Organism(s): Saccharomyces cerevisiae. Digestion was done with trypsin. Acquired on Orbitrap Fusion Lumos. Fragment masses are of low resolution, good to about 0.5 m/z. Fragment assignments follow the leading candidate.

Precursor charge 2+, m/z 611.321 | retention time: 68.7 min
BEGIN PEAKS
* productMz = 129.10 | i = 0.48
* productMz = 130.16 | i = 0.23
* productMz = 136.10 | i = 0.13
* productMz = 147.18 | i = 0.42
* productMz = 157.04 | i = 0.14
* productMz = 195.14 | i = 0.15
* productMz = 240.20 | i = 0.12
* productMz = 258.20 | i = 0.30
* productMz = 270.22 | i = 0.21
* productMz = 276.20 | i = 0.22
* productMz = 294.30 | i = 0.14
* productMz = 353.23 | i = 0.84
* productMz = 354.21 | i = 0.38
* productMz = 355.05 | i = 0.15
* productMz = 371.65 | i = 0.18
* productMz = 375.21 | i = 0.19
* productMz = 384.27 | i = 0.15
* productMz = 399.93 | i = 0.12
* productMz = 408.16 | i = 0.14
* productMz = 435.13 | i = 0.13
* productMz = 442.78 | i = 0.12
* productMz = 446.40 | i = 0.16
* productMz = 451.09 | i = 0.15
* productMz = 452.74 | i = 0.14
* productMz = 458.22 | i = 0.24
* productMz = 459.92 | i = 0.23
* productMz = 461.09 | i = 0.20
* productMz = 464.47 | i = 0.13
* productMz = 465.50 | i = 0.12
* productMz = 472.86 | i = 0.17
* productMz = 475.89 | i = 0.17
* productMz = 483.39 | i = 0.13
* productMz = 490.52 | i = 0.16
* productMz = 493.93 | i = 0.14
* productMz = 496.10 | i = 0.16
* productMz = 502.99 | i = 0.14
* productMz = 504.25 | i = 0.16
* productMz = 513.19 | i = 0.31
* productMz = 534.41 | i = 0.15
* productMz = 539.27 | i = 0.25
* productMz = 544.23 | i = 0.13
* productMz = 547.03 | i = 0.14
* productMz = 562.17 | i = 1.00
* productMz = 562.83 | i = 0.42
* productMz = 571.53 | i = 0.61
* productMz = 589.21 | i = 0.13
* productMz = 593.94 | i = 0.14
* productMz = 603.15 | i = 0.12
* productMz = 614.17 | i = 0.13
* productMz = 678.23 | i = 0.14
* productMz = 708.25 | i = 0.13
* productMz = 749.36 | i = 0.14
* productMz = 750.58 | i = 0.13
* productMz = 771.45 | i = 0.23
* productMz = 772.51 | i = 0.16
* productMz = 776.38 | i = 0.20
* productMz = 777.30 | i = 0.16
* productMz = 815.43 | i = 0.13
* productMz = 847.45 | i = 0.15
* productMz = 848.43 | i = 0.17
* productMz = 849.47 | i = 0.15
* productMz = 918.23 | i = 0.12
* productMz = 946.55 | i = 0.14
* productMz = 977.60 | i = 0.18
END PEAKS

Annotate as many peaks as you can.
- precursor-H3PO4^2, 562.17
- b3-H3PO4, 353.23
- a1, 129.10
- y1, 147.18
- y2-H2O, 258.20
- y7, 771.45
- y2, 276.20
- b2, 270.22
- b6, 776.38
- y3, 375.21
- b9-H3PO4, 977.60
- b8-H3PO4, 848.43
- y4, 446.40
- b3, 451.09
- b7, 847.45
- b7-H3PO4, 749.36
- b8, 946.55

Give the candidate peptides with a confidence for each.
1. RLT[+79.9663]PVEAVEK, near certain, 99%

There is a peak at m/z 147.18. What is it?
The signal at m/z 147.18 corresponds to y1, namely the last residue (K), charge 1+.

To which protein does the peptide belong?
GTPase-activating protein GYP6 (GYP6, P32806), residues 108 to 117.